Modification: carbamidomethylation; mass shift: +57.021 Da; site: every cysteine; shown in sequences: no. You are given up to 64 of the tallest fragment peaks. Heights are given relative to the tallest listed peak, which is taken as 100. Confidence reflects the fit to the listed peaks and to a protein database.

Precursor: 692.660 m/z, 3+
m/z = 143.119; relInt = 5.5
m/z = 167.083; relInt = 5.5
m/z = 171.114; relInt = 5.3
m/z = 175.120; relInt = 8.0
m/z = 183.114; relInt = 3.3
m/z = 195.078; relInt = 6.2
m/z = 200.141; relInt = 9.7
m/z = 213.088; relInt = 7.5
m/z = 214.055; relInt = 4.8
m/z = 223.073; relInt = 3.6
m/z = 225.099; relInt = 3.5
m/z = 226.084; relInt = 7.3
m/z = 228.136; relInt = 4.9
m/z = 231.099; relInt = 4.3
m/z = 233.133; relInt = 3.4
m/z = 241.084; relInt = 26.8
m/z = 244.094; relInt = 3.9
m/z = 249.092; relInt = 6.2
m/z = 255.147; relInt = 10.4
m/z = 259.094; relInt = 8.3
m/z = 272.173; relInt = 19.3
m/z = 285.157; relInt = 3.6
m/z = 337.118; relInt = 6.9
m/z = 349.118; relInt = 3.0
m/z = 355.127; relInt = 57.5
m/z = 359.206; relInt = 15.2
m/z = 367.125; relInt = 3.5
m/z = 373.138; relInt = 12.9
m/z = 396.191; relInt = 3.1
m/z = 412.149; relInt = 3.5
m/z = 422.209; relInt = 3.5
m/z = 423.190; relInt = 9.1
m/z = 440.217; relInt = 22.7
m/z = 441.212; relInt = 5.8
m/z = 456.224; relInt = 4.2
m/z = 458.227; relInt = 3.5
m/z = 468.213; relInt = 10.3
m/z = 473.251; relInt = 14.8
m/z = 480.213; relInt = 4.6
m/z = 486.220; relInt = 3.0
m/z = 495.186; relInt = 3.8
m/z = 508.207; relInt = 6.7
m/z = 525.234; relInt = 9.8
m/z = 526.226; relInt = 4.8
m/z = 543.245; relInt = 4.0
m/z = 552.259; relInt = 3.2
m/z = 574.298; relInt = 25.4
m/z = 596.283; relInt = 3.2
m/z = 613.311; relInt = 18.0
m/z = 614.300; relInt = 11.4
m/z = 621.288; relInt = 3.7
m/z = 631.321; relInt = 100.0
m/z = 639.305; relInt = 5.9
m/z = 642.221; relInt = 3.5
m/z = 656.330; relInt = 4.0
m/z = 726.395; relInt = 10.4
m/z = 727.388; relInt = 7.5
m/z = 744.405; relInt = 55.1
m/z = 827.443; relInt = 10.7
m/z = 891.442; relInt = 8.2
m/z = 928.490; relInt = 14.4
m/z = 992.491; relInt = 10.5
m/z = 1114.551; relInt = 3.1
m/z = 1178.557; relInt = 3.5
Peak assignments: 175.120 y1; 272.173 y2; 359.206 y3; 473.251 y4; 574.298 y5; 631.321 y6; 744.405 y7; 891.442 y8; 992.491 y9; 1178.557 y11; 259.094 b2; 373.138 b3; 486.220 b4; 543.245 b5; 656.330 b6; 255.147 y2-NH3; 456.224 y4-NH3; 613.311 y6-H2O; 614.300 y6-NH3; 726.395 y7-H2O; 827.443 y8-CH4SO; 928.490 y9-CH4SO; 1114.551 y11-CH4SO; 241.084 b2-H2O; 355.127 b3-H2O; 468.213 b4-H2O; 525.234 b5-H2O; 639.305 b6-NH3; 231.099 a2; 458.227 a4; 143.119 int. IG-CO; 171.114 int. IG; 200.141 int. NI-CO; 226.084 int. EN-H2O; 228.136 int. NI; 244.094 int. EN; 249.092 int. TM[+15.9949]; 285.157 int. NIG
Best match: EENIGLQNGETM[+15.9949]LGTNSPR
How sure: probable
Other possibilities: -
Mods: oxidation on M12
Calculated monoisotopic mass: 2074.9589 Da
Explained intensity: 79%
Bonds covered: 15 of 18
Protein match: Serine-rich coiled-coil domain-containing protein 1 (CCSER1, Q9C0I3)
Protein positions: 374-392
Taxon: Homo sapiens
Neutral mass: 2074.958 Da

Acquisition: Sampled organism(s): Homo sapiens. Protein digestion was performed with trypsin. Fragmentation technique: HCD.